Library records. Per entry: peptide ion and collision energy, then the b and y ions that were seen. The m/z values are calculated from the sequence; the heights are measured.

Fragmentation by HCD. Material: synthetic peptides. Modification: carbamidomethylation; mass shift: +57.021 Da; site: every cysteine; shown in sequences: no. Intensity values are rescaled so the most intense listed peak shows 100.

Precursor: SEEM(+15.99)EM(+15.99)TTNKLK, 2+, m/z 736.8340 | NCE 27
147.113/36.4 y1
217.082/29.0 b2
260.197/39.0 y2
346.124/21.2 b3
388.292/7.8 y3
493.160/8.1 b4
502.335/9.1 y4
564.275/39.2 y9 2+
603.382/7.1 y5
622.202/12.7 b5
628.797/100.0 y10 2+
851.466/9.9 y7
980.508/30.7 y8
1127.543/7.7 y9
1213.471/9.6 b10
1326.555/24.8 b11

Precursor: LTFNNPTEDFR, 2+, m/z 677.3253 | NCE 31
175.119/5.1 y1
215.139/14.0 b2
322.187/49.8 y2
362.207/0.7 b3
382.682/6.2 y6 2+
437.214/9.3 y3
439.704/3.0 y7 2+
476.250/3.7 b4
496.725/0.6 y8 2+
566.257/4.7 y4
570.259/1.9 y9 2+
590.293/4.1 b5
620.783/0.8 y10 2+
667.305/9.6 y5
764.357/100.0 y6
878.400/29.1 y7
992.443/33.0 y8
1032.463/0.4 b9
1139.512/25.5 y9
1240.559/5.2 y10

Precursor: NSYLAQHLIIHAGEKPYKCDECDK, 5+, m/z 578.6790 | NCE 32
147.113/36.2 y1
202.082/33.9 b2
262.140/14.9 y2
365.146/13.5 b3
413.639/7.1 y6 2+
422.170/17.7 y3
477.686/7.0 y7 2+
533.897/19.0 y13 3+
551.213/20.6 y4
607.744/33.7 y9 2+
617.278/23.4 y15 3+
654.973/16.8 y16 3+
666.240/18.1 y5
671.792/22.7 y10 2+
692.668/27.7 y17 3+
738.354/100.0 y18 3+
764.824/42.9 y12 2+
800.343/77.6 y13 2+
804.719/63.1 y20 3+
826.271/36.8 y6
842.414/21.9 y21 3+
868.872/39.4 y14 2+
925.414/28.6 y15 2+
954.366/9.6 y7
981.956/26.5 y16 2+
1038.498/18.8 y17 2+
1214.482/27.1 y9

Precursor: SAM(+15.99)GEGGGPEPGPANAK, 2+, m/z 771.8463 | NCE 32
147.113/3.5 y1
159.076/3.7 b2
218.150/5.4 y2
306.112/8.8 b3
332.193/7.8 y3
363.133/5.8 b4
403.230/1.3 y4
440.730/1.0 y9 2+
469.241/0.4 y10 2+
492.176/5.5 b5
500.283/13.8 y5
526.262/3.5 y12 2+
549.197/1.2 b6
557.304/6.2 y6
606.219/1.6 b7
619.294/1.2 y14 2+
654.357/100.0 y7
663.240/3.2 b8
692.812/2.7 y15 2+
728.330/0.3 y16 2+
760.293/0.8 b9
783.400/1.7 y8
880.452/18.5 y9
889.336/4.3 b10
937.474/14.8 y10
994.495/13.2 y11
1043.410/0.9 b12
1051.517/39.8 y12
1180.559/5.6 y13
1211.500/0.5 b14
1237.581/19.5 y14
1396.580/0.3 b16